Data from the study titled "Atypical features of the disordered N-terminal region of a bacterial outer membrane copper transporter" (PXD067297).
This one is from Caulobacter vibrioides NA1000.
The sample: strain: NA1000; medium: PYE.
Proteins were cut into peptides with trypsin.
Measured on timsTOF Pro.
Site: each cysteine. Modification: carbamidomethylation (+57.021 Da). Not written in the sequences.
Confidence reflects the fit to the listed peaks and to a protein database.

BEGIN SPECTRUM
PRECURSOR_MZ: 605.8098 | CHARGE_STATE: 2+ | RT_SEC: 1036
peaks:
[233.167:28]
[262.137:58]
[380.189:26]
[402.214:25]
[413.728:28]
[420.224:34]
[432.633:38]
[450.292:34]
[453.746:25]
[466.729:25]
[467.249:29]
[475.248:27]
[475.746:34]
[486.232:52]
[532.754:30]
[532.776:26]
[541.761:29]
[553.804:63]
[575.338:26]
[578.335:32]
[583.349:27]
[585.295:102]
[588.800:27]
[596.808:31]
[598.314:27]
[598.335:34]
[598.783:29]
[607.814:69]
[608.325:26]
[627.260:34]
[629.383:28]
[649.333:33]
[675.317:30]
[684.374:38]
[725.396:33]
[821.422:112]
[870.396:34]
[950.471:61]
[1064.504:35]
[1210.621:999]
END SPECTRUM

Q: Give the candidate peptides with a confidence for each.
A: FLEHVVSHDK
Probability correct: 0.90

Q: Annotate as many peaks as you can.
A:
262.14	y2+
486.23	y4+
585.30	y5+
684.37	y6+
821.42	y7+
950.47	y8+
475.75	y8++
725.40	b6+
475.25	b8++
1064.50	b9+
532.75	b9++
402.21	y7-H2O++
466.73	y8-H2O++
608.33	b5-H2O+
233.17	a2+
596.81	p-H2O++
1210.62	p+
380.19	LEH internal

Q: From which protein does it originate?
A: Chitooligosaccharide deacetylase (CCNA_02688, A0A0H3CB99), residues 271 to 280.